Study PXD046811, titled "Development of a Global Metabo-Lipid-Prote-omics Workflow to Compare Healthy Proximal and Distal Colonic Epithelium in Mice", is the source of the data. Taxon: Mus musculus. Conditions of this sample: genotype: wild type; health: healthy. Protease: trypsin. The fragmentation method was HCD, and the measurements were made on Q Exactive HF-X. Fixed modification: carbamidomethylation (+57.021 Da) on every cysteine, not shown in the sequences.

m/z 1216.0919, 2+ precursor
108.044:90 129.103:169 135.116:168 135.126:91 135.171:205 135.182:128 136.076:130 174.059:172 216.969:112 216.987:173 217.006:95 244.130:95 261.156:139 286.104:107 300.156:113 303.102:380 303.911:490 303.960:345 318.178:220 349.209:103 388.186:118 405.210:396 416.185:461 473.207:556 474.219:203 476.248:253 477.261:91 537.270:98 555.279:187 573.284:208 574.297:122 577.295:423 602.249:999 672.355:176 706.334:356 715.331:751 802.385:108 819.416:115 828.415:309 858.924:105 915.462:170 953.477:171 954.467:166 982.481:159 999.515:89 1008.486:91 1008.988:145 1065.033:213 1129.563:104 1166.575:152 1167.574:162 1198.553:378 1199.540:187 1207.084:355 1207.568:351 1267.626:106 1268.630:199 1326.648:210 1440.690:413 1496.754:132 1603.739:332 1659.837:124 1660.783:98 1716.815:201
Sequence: (+42.01)-MELGELLYNKSEYIETASGNK [secure]
PTMs: acetylation on the N-terminus
Formula: C106H167N25O38S
Calculated monoisotopic mass: 2430.1625 Da
Cleavages seen: 18 of 20
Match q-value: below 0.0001
From protein: Dynactin subunit 5 (Dctn5, Q9QZB9)
Residues: 1-21
Species: Mus musculus
Peak assignments:
129.103 y1-H2O
136.076 Imm-Y
174.059 b1
244.130 y2-NH3
261.156 y2
300.156 int(ELG)
303.102 b2
318.178 y3
388.186 a3
405.210 y4
416.185 b3
473.207 b4
476.248 y5
577.295 y6
602.249 b5
706.334 y7
715.331 b6
802.385 y14^2+
819.416 y8
828.415 b7
858.924 y15^2+
915.462 y16^2+
982.481 y9
1008.486 y18^2+
1008.988 y18^2+ isotope
1065.033 y19^2+
1129.563 y20^2+
1198.553 y11
1207.084 p-H2O^2+
1207.568 p-NH3^2+
1326.648 y12
1440.690 y13
1603.739 y14
1716.815 y15
Further peaks fit a co-eluting peptide: DSTVAVVVYDITNVNSFQQTTK [z=2] - y3 349.209, b5 474.219, b6 573.284, b7 672.355, y10 1166.575, y11 1267.626